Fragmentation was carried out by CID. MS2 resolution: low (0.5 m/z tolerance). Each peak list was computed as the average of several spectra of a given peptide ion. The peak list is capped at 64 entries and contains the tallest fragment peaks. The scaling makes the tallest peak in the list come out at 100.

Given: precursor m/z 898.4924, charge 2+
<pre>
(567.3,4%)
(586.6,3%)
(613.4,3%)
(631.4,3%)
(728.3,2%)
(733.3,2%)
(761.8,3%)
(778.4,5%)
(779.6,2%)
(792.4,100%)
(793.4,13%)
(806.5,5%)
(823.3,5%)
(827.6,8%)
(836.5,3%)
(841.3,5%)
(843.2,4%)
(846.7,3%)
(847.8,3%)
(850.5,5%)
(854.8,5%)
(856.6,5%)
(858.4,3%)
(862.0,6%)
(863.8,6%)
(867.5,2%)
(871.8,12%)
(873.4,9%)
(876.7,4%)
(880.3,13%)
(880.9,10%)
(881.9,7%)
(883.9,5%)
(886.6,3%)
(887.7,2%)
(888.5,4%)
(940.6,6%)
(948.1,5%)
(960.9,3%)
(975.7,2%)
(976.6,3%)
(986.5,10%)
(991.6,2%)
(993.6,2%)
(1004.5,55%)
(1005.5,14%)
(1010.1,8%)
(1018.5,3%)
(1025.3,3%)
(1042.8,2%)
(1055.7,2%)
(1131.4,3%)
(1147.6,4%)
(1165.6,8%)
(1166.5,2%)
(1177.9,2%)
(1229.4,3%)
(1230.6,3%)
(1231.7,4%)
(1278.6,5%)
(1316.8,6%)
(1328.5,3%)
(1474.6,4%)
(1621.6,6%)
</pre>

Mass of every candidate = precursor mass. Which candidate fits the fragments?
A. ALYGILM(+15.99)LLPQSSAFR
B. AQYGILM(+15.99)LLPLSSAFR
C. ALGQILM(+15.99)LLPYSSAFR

A

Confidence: 99%
Fragment ions:
- y(5)+, 567.3
- y(7)+, 792.4
- y(9)+, 1018.5
- y(10)+, 1165.6
- y(11)+, 1278.6
- y(14)++, 806.5
- b(6)+, 631.4
- b(7)+, 778.4
- b(9)+, 1004.5
- b(12)+, 1316.8
- y(8)-NH3+, 888.5
- y(10)-H2O+, 1147.6
- b(6)-H2O+, 613.4
- b(8)-H2O+, 873.4
- b(9)-H2O+, 986.5
- a(9)+, 976.6
- b(7)+ isotope, 779.6
- y(7)+ isotope, 793.4
- b(9)+ isotope, 1005.5
- y(10)+ isotope, 1166.5